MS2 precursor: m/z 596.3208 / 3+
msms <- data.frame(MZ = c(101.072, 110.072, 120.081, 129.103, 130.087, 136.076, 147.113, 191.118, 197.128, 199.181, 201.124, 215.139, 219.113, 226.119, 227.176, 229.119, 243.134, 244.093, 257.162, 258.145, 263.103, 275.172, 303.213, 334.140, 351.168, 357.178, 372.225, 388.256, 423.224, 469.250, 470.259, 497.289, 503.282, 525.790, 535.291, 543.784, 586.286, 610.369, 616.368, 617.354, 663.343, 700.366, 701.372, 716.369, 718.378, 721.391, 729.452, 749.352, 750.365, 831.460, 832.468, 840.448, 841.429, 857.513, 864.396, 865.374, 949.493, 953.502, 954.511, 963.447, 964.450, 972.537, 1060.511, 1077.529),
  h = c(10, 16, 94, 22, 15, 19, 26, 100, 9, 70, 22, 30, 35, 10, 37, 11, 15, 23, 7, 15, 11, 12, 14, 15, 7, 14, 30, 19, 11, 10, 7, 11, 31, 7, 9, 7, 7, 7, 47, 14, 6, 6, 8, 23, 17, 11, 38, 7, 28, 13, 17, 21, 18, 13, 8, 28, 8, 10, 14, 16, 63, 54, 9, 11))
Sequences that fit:
#1 ELLPTFHEVSVYPQK - 90%
Formula: C84H127N19O24
Monoisotopic mass: 1785.9301 Da
Share of listed intensity explained: 28%
Bond coverage: 9 of 14
Organism: Gallus gallus
Precursor neutral mass: 1785.941 Da
Order not fixed by the main ion series: E1-L2, P4-F6, E8-V9, S10-V11
Marked peaks: 101.072: imm(Q), 110.072: imm(H), 120.081: imm(F), 129.103: y1-H2O, 130.087: y1-NH3, 136.076: imm(Y), 147.113: y1, 215.139: a2, 243.134: b2, 257.162: y2-H2O, 258.145: y2-NH3, 275.172: y2, 372.225: y3, 535.291: y4, 543.784: y9²⁺, 716.369: y12²⁺, 721.391: y6, 949.493: y8
Apparently also in the isolation window: AFDQLLDLQK/2 at m/z 595.82, with 219.113: b2, 334.140: b3, 388.256: y3, 503.282: y4, 616.368: y5, 729.452: y6, 857.513: y7, 972.537: y8

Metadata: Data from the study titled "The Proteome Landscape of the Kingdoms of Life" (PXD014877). Proteins were subjected to digestion with trypsin. Fragmentation was carried out by HCD, with Q Exactive as the instrument.